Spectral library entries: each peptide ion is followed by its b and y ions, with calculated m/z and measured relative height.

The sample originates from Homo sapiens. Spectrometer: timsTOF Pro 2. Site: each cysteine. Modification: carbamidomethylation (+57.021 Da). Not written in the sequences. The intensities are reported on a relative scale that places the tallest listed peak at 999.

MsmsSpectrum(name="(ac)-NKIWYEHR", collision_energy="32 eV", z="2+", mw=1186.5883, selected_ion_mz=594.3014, mass=np.array([285.156,312.178,398.240,441.220,584.319,604.284,747.382,790.363,876.425,903.447]), relInt=np.array([437,183,390,254,139,315,288,999,237,433]), label=["b2","y2","b3","y3","b4","y4","b5","y5","b6","y6"])

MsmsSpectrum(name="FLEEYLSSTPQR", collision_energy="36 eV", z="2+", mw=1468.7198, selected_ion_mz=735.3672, mass=np.array([261.160,390.202,400.230,501.278,519.245,588.310,675.342,682.308,788.426,795.392,951.489,1070.504,1080.532,1209.575]), relInt=np.array([739,471,999,941,596,672,932,884,663,701,567,375,250,913]), label=["b2","b3","y3","y4","b4","y5","y6","b5","y7","b6","y8","b9","y9","y10"])

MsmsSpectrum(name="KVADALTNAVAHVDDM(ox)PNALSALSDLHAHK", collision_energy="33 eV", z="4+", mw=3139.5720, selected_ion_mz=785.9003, mass=np.array([596.328,605.352,645.862,720.379,807.411,834.406,884.484,920.495,925.939,975.473,991.532,1032.015,1054.589,1078.564,1167.592,1191.648,1272.119]), relInt=np.array([999,686,860,159,800,696,343,572,626,865,378,656,447,428,104,373,447]), label=["y11^2","y5","b13^2","y6","y7","b16^2","b9","y8","y17^2","y18^2","y9","b20^2","b11","y10","b23^2","y11","y24^2"])

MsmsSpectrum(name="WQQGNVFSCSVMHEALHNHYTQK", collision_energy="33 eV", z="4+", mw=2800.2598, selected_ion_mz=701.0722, mass=np.array([315.145,443.204,500.225,539.282,614.268,676.341,689.337,713.337,754.857,790.384,804.391,847.907,860.405,927.443,927.922,971.438,1040.527,1044.973,1094.507,1107.468,1151.528,1240.607,1377.666,1508.706]), relInt=np.array([452,514,385,400,257,447,419,614,590,323,357,657,233,233,376,999,342,304,224,433,43,352,157,214]), label=["b2","b3","b4","y4","b5","y5","y11^2","b6","y12^2","y6","y13^2","y14^2","b7","y7","y15^2","y16^2","y8","y17^2","y18^2","b9","y19^2","y10","y11","y12"])

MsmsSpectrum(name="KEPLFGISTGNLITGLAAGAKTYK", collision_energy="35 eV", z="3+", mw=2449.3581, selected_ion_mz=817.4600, mass=np.array([355.198,405.229,411.224,490.282,540.806,572.803,597.348,615.350,629.346,667.377,685.888,710.912,738.414,739.422,764.922,785.456,809.452,821.464,833.462,856.983,872.488,890.004,892.501,918.515,922.536,956.531,979.557,992.049,1020.578,1048.591,1071.102,1080.605,1097.118,1144.600,1152.634,1161.639,1193.689,1257.684,1370.768,1477.837]), relInt=np.array([579,888,540,989,657,801,758,975,695,381,584,569,676,507,517,396,690,709,531,569,502,502,999,816,410,285,844,555,521,400,632,739,521,483,459,719,106,454,183,454]), label=["b3","y8^2","y3","y10^2","y11^2","b11^2","y12^2","b5","b12^2","y6","b13^2","y14^2","y7","y15^2","b15^2","b7","y8","b16^2","y17^2","b17^2","b8","y18^2","b18^2","y19^2","y9","b20^2","y10","y20^2","b21^2","y21^2","b22^2","y11","y22^2","b11","b23^2","y23^2","y12","b12","b13","y15"])

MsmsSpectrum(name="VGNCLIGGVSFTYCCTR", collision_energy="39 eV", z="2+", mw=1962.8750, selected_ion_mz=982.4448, mass=np.array([544.255,596.228,657.339,714.360,759.291,771.382,860.339,870.450,957.482,1007.407,1094.439,1193.508,1250.529,1307.551,1420.635,1533.719]), relInt=np.array([999,573,510,604,332,439,344,207,78,294,429,366,294,329,304,269]), label=["b5","y4","b6","b7","y5","b8","y6","b9","b10","y7","y8","y9","y10","y11","y12","y13"])

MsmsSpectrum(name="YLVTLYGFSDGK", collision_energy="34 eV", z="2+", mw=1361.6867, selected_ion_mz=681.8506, mass=np.array([204.134,277.155,406.193,477.271,553.262,610.283,753.418,773.346,886.430,987.478,1086.547,1199.631]), relInt=np.array([630,999,697,798,772,949,428,579,529,672,730,294]), label=["y2","b2","y4","b4","y5","y6","b6","y7","y8","y9","y10","y11"])

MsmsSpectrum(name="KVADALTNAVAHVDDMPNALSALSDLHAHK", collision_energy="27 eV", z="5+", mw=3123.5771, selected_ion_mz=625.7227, mass=np.array([284.172,355.209,404.209,460.751,485.272,539.786,596.328,598.356,631.846,688.868,737.394,760.889,802.914,807.411,813.446,826.409,920.495,931.957,967.475,991.532,1054.589,1078.564]), relInt=np.array([232,325,479,282,173,698,399,232,330,533,264,230,195,303,251,999,119,19,306,154,271,132]), label=["y2","y3","y7^2","y8^2","b5","y10^2","y11^2","b6","y12^2","y13^2","y14^2","b15^2","y15^2","y7","b8","b16^2","y8","b18^2","y18^2","y9","b11","y10"])

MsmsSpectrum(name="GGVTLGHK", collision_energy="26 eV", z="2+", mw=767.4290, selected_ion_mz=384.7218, mass=np.array([284.172,341.193,454.277,555.325,654.393,711.415]), relInt=np.array([504,162,250,999,180,220]), label=["y2","y3","y4","y5","y6","y7"])

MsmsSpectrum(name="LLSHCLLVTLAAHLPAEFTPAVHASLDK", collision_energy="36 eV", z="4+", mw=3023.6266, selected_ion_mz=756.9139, mass=np.array([262.140,314.207,335.680,362.694,375.224,385.214,419.236,420.732,451.266,462.256,468.770,469.259,519.294,519.783,533.293,575.836,593.317,611.297,611.355,646.873,657.838,670.352,693.357,715.403,724.381,741.883,769.420,771.945,798.425,820.471,837.465,840.457,855.990,866.954,902.473,920.511,936.534,937.510,937.992,994.045,994.534,1037.581,1038.558,1044.569,1045.057,1093.096,1094.592,1128.614,1150.665,1151.134,1178.148,1185.626,1221.702,1287.691,1292.740,1314.669,1385.706,1482.759,1542.882]), relInt=np.array([188,221,223,16,160,170,223,217,108,126,182,929,127,287,377,171,119,236,183,126,98,233,171,217,122,464,132,391,177,164,211,270,145,275,139,373,133,999,126,196,223,135,123,142,59,101,210,92,123,144,129,148,79,136,142,35,13,16,85]), label=["y2","b3","y6^2","b6^2","y3","y7^2","b7^2","y8^2","b4","y4","b8^2","y9^2","b9^2","y10^2","y5","b10^2","y11^2","b5","b11^2","b12^2","y12^2","y6","y13^2","b13^2","b6","y14^2","y7","b14^2","y15^2","b15^2","b7","y8","b16^2","y16^2","y17^2","b17^2","b8","y9","y18^2","b18^2","y19^2","b9","y10","b19^2","y20^2","b20^2","y21^2","b21^2","b10","y22^2","b22^2","y11","b11","y24^2","b12","y12","y13","y14","b14"])

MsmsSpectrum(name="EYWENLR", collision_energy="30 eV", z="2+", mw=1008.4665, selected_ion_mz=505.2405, mass=np.array([288.203,402.246,531.289,608.235,717.368,880.431]), relInt=np.array([262,176,774,174,999,106]), label=["y2","y3","y4","b4","y5","y6"])

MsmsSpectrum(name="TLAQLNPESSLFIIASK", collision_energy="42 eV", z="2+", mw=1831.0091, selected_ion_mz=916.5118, mass=np.array([234.145,286.176,305.182,414.235,418.266,527.319,531.350,641.362,678.419,791.503,867.457,878.535,965.567,1191.662,1301.674,1305.705,1414.758,1418.789,1527.842]), relInt=np.array([405,355,656,870,545,607,803,999,441,417,313,539,441,858,405,147,552,398,196]), label=["y2","b3","y3","b4","y4","b5","y5","b6","y6","y7","b8","y8","y9","y11","b12","y12","b13","y13","b14"])